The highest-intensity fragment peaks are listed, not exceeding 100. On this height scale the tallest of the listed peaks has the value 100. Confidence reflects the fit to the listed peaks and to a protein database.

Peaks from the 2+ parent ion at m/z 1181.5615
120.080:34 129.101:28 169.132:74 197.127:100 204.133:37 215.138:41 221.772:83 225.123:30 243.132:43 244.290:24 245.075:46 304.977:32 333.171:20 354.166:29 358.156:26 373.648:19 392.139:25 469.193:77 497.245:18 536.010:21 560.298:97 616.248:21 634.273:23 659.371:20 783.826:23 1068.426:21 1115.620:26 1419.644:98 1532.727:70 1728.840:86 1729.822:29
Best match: ELEDFPVLGIDC(cam)EWVNLEGK (confidence 90%)
Modifications: carbamidomethylation on C12
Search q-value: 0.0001
From protein: Exonuclease 3'-5' domain-containing protein 2 (Exd2, Q8VEG4)
Protein positions: 127-146
Measured neutral mass: 2361.108 Da
Order not shown by the fragments: E1-L2, E3-F5, P6-V7, G9-W14, N16-L17, G19-K20
Annotation: 120.080: immonium F | 129.101: y1-H2O | 169.132: internal PV-CO | 197.127: internal PV | 204.133: y2 | 215.138: a2 | 225.123: b2-H2O | 243.132: b2 | 245.075: internal ED | 333.171: y3 | 354.166: b3-H2O | 358.156: internal LED | 392.139: internal EDF | 469.193: b4-H2O | 560.298: y5 | 616.248: b5-H2O | 634.273: b5 | 659.371: y6 | 1419.644: y12 | 1532.727: y13 | 1728.840: y15

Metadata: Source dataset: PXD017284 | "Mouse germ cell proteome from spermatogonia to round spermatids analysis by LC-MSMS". Derived from Mus musculus. Sample details: material: male germ cells; fraction: fraction 1. Digestion was done with trypsin. Instrument: Q Exactive HF, HCD.